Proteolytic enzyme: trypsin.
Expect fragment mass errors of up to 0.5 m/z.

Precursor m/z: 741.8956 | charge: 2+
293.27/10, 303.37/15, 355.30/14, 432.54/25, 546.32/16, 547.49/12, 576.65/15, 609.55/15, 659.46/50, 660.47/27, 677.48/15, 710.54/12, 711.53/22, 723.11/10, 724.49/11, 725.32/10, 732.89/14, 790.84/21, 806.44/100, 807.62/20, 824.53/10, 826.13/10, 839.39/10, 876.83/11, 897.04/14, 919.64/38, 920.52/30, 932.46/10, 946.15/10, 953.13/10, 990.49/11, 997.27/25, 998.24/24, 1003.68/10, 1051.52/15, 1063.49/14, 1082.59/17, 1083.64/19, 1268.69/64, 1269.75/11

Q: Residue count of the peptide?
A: 13 residues.

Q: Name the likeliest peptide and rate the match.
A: TLGEYLFNLEVGK, probability 99%

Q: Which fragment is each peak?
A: 303.37 y_3+, 432.54 y_4+, 546.32 b_5-H2O+, 659.46 y_6+, 660.47 y_6+ isotope, 677.48 b_6+, 732.89 p-H2O++, 806.44 y_7+, 807.62 y_7+ isotope, 824.53 b_7+, 919.64 y_8+, 1051.52 b_9+, 1082.59 y_9+, 1268.69 y_11+, 1269.75 y_11+ isotope